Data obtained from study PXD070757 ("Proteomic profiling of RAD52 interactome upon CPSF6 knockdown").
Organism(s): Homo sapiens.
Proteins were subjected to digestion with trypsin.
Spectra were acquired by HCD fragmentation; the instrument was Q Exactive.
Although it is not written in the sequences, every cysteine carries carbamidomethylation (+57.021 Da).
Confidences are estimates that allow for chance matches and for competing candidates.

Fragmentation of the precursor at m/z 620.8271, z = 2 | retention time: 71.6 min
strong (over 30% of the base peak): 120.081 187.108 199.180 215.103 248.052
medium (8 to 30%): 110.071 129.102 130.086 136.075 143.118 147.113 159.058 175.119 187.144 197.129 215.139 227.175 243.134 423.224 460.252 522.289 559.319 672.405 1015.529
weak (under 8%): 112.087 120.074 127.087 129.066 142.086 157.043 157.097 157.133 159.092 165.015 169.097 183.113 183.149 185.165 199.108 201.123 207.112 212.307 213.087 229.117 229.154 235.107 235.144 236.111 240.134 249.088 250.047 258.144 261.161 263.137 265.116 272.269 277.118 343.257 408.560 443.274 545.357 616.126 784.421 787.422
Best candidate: DVLEYVVFEK [leaning, 70%]
Precursor neutral mass: 1239.640 Da
Fragment ions:
120.08 → immonium F
129.10 → y1-H2O
130.09 → y1-NH3
136.08 → immonium Y
147.11 → y1
187.11 → a2
215.10 → b2
258.14 → y2-H2O
423.22 → y3
522.29 → y4
784.42 → y6